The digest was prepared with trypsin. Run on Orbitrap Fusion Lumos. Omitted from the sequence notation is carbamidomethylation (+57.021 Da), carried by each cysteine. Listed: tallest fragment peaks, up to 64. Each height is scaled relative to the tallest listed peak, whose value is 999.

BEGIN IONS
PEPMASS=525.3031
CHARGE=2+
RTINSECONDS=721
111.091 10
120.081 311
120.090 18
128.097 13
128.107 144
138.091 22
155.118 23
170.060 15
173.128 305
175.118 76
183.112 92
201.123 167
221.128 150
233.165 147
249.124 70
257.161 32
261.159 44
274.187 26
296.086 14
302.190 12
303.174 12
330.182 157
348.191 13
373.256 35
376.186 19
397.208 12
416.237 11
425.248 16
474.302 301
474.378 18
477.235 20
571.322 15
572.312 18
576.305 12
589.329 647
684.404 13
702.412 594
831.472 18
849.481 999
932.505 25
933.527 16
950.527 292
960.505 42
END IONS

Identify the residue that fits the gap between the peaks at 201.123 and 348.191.
Between the peaks lies a gap of 147.068, matching phenylalanine (F), for which the residue mass is 147.068.

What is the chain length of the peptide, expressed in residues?
A total of 9 residues.

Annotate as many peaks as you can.
175.118 (y1 +R) | 274.187 (y2 +V) | 373.256 (y3 +V) | 474.302 (y4 +T) | 589.329 (y5 +D) | 702.412 (y6 +L) | 849.481 (y7 +F) | 425.248 (y7++) | 950.527 (y8 +T) | 201.123 (b2 +VT) | 348.191 (b3 +F) | 576.305 (b5 +LD) | 257.161 (y2-NH3) | 571.322 (y5-H2O) | 684.404 (y6-H2O) | 831.472 (y7-H2O) | 416.237 (y7-H2O++) | 183.112 (b2-H2O) | 330.182 (b3-H2O) | 173.128 (a2) | 221.128 (int(TF-CO)) | 233.165 (int(FL-CO)) | 249.124 (int(TF)) | 261.159 (int(FL)) | 376.186 (int(FLD)) | 477.235 (int(TFLD)) | 120.081 (imm. F)

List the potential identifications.
VTFLDTVVR (99%)

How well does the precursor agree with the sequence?
Against the calculated m/z of 525.3031, the error is 0.0 ppm.

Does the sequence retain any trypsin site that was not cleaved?
There are none.

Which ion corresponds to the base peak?
The m/z 849.481 peak is y7, meaning the last 7 residues (FLDTVVR), charge 1+.

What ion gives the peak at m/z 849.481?
That peak, m/z 849.481, is y7: the last 7 residues (FLDTVVR), charge 1+.